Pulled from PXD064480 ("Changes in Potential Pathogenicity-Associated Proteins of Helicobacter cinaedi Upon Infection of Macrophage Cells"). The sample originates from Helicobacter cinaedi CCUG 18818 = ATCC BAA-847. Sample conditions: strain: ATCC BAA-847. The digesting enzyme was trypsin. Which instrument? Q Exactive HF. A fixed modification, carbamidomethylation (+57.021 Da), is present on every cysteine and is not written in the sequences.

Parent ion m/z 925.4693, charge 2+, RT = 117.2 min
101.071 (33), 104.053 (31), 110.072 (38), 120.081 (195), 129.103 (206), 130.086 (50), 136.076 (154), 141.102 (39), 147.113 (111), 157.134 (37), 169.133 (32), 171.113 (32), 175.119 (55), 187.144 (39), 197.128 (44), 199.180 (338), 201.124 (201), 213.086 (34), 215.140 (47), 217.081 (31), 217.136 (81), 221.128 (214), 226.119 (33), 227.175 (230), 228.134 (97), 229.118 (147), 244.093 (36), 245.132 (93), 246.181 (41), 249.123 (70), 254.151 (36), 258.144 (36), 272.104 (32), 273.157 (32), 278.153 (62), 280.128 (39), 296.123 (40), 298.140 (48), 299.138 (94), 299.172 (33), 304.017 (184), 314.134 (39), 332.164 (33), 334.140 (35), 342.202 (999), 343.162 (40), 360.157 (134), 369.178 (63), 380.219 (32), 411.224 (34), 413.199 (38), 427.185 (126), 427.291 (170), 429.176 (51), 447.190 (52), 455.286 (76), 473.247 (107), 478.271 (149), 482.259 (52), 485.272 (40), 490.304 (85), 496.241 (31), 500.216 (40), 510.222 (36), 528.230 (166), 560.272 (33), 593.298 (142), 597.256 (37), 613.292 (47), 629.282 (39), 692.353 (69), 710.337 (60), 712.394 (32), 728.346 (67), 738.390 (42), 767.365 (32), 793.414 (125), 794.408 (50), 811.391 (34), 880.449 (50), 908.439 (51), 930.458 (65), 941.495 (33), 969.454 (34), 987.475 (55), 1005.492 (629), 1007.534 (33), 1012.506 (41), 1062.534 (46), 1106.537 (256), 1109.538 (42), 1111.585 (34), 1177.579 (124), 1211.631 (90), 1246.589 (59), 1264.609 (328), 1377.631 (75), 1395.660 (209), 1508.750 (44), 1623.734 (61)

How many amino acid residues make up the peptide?
The peptide is 17 residues long.

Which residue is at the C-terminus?
K (lysine).

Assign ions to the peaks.
147.113: y1+ | 278.153: y2+ | 478.271: y4+ | 593.298: y5+ | 793.414: y7+ | 908.439: y8+ | 1005.492: y9+ | 1106.537: y10+ | 1177.579: y11+ | 1264.609: y12+ | 1395.660: y13+ | 1508.750: y14+ | 227.175: b2+ | 342.202: b3+ | 455.286: b4+ | 129.103: y1-H2O+ | 130.086: y1-NH3+ | 987.475: y9-H2O+ | 1246.589: y12-H2O+ | 1377.631: y13-H2O+ | 199.180: a2+ | 427.291: a4+ | 201.124: internal-TV | 213.086: internal-PD | 217.081: internal-DT | 217.136: internal-IM-CO | 229.118: internal-ID | 245.132: internal-IM | 296.123: internal-TPD-H2O | 314.134: internal-TPD | 332.164: internal-IMS | 360.157: internal-DIM | 447.190: internal-DIMS | 528.230: internal-PDTVD | 104.053: imm(M)

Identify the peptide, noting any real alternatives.
IIDIMSATPDTVDSLMK (prob. 0.99)